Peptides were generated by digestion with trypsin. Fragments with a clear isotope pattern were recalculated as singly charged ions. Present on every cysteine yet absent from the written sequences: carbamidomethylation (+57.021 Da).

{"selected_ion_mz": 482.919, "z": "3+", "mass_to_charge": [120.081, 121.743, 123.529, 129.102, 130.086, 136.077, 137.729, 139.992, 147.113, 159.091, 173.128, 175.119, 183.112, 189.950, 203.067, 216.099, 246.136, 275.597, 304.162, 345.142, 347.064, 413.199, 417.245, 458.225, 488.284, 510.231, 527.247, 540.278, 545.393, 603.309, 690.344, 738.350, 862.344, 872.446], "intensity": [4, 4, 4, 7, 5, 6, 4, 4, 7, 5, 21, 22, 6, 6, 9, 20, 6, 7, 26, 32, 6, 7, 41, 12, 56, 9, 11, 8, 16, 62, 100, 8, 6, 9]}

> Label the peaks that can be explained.
y1+ 175.119, int(SD) 203.067, b2+ 216.099, y2+ 304.162, b3+ 345.142, y3+ 417.245, b4+ 458.225, y4+ 488.284, y5+ 603.309, y6+ 690.344, y8-H2O+ 872.446

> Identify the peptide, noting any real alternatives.
TNEIVSLSDAIER
Match confidence: almost certain

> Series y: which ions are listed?
y1, y2, y3, y4, y5 and y6.

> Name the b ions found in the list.
b2, b3 and b4.

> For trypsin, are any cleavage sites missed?
Missed sites: 0.

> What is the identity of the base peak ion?
m/z 690.344 = y6+; the last 6 residues (SDAIER), charge 1+.